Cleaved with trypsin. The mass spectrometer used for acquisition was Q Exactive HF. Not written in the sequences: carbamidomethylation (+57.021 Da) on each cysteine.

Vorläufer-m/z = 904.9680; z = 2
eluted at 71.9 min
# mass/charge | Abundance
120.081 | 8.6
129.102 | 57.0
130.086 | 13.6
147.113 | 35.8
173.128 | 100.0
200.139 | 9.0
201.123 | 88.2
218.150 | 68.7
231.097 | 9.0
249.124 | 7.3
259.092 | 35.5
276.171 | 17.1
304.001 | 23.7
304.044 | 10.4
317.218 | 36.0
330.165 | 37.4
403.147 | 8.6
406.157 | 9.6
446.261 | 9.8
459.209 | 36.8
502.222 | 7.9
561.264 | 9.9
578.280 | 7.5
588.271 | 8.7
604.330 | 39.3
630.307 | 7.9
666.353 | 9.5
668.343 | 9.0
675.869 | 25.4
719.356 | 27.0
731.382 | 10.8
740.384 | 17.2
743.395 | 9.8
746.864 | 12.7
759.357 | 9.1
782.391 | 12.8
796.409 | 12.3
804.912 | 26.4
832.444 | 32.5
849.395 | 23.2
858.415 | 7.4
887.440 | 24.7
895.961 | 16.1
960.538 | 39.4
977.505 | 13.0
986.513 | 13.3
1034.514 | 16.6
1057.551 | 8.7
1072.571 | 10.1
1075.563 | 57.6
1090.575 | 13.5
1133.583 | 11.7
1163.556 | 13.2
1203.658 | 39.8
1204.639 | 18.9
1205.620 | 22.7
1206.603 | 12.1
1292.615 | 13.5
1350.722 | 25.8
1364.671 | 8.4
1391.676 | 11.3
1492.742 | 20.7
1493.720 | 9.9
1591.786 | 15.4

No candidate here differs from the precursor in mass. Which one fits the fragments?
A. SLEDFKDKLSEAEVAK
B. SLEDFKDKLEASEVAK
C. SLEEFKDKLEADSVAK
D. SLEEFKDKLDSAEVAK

Result: D, SLEEFKDKLDSAEVAK.

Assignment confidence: 99%
Peak assignments: immonium F 120.081; y1-H2O 129.102; y1-NH3 130.086; y1 147.113; a2 173.128; y2-H2O 200.139; b2 201.123; y2 218.150; int EE-CO 231.097; int EE 259.092; int FK 276.171; y3 317.218; b3 330.165; int DSAE 403.147; y4 446.261; b4 459.209; b5-H2O 588.271; y6 604.330; y12++ 675.869; y7 719.356; y13-H2O++ 731.382; y13++ 740.384; b13++ 746.864; b14++ 796.409; y14++ 804.912; y8 832.444; b7 849.395; parent-H2O++ 895.961; y9 960.538; b8 977.505; y10-H2O 1057.551; b9-H2O 1072.571; y10 1075.563; b9 1090.575; y11 1203.658; b10 1205.620; y12 1350.722; b14 1591.786